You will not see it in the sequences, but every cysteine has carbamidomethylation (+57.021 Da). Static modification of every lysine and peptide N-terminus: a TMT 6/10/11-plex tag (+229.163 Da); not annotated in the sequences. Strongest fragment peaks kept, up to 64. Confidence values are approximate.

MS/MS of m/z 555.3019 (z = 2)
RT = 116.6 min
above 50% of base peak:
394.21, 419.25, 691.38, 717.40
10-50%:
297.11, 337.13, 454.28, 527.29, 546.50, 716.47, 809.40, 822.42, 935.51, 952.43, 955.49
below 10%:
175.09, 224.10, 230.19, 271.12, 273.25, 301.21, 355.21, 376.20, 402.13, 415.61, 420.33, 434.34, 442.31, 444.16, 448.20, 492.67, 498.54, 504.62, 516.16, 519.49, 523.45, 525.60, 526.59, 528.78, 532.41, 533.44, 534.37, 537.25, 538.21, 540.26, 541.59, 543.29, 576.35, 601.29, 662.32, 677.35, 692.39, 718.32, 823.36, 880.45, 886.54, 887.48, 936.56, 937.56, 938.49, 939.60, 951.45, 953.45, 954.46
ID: AFQDMLR
How sure: 0.99
Alternative assignments: none
Chemical formula: C46[13C]4H81N12[15N]O13S | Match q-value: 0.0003 | Source protein: Myosin, heavy chain 15 (Myh15, E9Q264) | Observed mass: 1108.589 Da
Explained peaks: y1 (175.09), y3 (419.25), y4 (534.37), y5 (662.32), y6 (809.40), b1 (301.21), b2 (448.20), b3 (576.35), b4 (691.38), b5 (822.42), b6 (935.51), y2-17 (271.12), y3-17 (402.13), a1 (273.25), parent-18^2 (546.50), b4 iso1 (692.39), b5 iso1 (823.36), b6 iso1 (936.56)

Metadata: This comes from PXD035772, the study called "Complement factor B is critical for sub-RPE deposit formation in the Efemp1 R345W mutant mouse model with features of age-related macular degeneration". Origin (species): Mus musculus. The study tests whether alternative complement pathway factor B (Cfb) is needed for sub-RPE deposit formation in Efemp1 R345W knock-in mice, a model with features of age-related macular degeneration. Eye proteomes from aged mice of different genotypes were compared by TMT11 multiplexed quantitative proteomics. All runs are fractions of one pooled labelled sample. The digestion used trypsin. Measured on Orbitrap Fusion Lumos (CID). Fragments were measured at unit resolution, so match them within 0.5 m/z.